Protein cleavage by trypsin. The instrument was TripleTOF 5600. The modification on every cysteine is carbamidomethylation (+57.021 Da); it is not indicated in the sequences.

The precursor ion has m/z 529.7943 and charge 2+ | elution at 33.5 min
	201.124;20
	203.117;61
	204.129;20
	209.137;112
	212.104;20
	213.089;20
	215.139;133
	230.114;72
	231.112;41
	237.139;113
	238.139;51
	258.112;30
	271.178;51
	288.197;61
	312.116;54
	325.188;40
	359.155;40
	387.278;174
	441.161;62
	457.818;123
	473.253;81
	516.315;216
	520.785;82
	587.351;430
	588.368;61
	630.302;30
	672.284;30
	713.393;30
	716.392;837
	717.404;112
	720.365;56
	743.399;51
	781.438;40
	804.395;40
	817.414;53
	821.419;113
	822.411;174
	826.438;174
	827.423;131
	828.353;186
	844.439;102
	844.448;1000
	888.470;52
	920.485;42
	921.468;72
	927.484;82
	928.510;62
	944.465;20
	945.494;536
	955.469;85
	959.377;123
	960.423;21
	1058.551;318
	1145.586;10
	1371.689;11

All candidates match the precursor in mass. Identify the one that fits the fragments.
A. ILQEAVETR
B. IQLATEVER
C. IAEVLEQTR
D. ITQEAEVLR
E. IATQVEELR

Candidate D: ITQEAEVLR. b and y ions matched to peaks: 2 for A, 2 for B, 2 for C, 9 for D and 3 for E.

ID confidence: firm, 99%
Fragment assignments: 844.448 is y7; 716.392 is y6; 945.494 is y8; 587.351 is y5; 516.315 is y4; 387.278 is y3; 826.438 is y7-H2O; 215.139 is b2; 827.423 is y7-NH3; 520.785 is precursor-H2O^2; 927.484 is y8-H2O; 473.253 is y8^2; 230.114 is int(TQ); 288.197 is y2; 271.178 is y2-NH3; 325.188 is b3-H2O; 359.155 is int(TQE); 212.104 is int(TQ-H2O)